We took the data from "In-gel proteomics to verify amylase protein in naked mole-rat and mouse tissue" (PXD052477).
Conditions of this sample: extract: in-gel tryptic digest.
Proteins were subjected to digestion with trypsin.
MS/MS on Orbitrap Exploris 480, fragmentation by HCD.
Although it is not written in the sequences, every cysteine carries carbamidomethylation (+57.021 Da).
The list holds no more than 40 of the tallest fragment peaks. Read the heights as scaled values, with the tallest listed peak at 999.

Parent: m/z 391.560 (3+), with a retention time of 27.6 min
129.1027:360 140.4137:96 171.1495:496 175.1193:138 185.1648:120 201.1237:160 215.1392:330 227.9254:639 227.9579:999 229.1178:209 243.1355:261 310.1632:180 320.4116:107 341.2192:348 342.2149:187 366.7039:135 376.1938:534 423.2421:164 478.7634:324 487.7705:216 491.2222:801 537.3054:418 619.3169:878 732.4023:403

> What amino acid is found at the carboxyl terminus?
Arginine [R].

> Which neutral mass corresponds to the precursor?
1171.658 Da, from (m/z − 1.00728) × 3.

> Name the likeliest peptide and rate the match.
VVELLKDGSGR (prob. 99%)

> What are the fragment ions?
y1 +R (175.1193), y4 +GSG (376.1938), y5 +D (491.2222), y6 +K (619.3169), y6++ (310.1632), y7 +L (732.4023), y7++ (366.7039), y8++ +L (423.2421), y9++ +E (487.7705), y10++ +V (537.3054), y9-H2O++ (478.7634), a2 (171.1495), internal VE-CO (201.1237), internal EL-CO (215.1392), internal VE (229.1178), internal EL (243.1355)